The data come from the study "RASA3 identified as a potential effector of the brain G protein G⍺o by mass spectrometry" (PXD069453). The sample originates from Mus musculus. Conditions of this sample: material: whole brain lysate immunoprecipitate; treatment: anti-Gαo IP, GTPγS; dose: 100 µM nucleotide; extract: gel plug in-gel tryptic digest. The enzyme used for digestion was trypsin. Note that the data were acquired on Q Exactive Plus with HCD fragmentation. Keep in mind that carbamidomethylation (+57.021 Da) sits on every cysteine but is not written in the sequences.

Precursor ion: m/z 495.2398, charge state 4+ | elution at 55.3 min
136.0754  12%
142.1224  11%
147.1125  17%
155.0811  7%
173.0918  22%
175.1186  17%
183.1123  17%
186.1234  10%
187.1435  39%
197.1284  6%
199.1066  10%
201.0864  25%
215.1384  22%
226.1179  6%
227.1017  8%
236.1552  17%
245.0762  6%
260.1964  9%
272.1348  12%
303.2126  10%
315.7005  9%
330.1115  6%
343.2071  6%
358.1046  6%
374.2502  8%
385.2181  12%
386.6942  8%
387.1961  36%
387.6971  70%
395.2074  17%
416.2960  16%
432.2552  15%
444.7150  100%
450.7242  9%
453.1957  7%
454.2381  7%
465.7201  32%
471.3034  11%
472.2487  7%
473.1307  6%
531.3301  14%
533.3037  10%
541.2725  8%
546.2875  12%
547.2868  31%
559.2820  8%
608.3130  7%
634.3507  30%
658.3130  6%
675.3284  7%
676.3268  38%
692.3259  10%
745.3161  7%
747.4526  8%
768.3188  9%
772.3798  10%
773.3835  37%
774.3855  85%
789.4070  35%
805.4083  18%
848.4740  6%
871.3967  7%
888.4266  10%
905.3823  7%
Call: RDLSSSSGLGLHDSSSNMK - 0.90
Molecular formula: C78H132N26O32S; Calculated monoisotopic mass: 1976.9222 Da; Precursor error: +4.0 ppm; Backbone bonds with an ion: 7 of 18; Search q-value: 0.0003
Matched peaks:
136.0754  12% ?
142.1224  11% ?
147.1125  17% y1
155.0811  7% ?
173.0918  22% ?
175.1186  17% ?
183.1123  17% ?
186.1234  10% ?
187.1435  39% ?
197.1284  6% ?
199.1066  10% ?
201.0864  25% ?
215.1384  22% ?
226.1179  6% ?
227.1017  8% ?
236.1552  17% ?
245.0762  6% ?
260.1964  9% ?
272.1348  12% b2
303.2126  10% ?
315.7005  9% ?
330.1115  6% ?
343.2071  6% ?
358.1046  6% ?
374.2502  8% ?
385.2181  12% b3
386.6942  8% ?
387.1961  36% ?
387.6971  70% ?
395.2074  17% ?
416.2960  16% ?
432.2552  15% ?
444.7150  100% ?
450.7242  9% ?
453.1957  7% y8 2+
454.2381  7% b4-H2O
465.7201  32% ?
471.3034  11% ?
472.2487  7% b4
473.1307  6% ?
531.3301  14% ?
533.3037  10% ?
541.2725  8% b5-H2O
546.2875  12% ?
547.2868  31% ?
559.2820  8% b5
608.3130  7% ?
634.3507  30% ?
658.3130  6% ?
675.3284  7% ?
676.3268  38% ?
692.3259  10% ?
745.3161  7% ?
747.4526  8% ?
768.3188  9% y7
772.3798  10% ?
773.3835  37% ?
774.3855  85% ?
789.4070  35% ?
805.4083  18% ?
848.4740  6% ?
871.3967  7% ?
888.4266  10% ?
905.3823  7% y8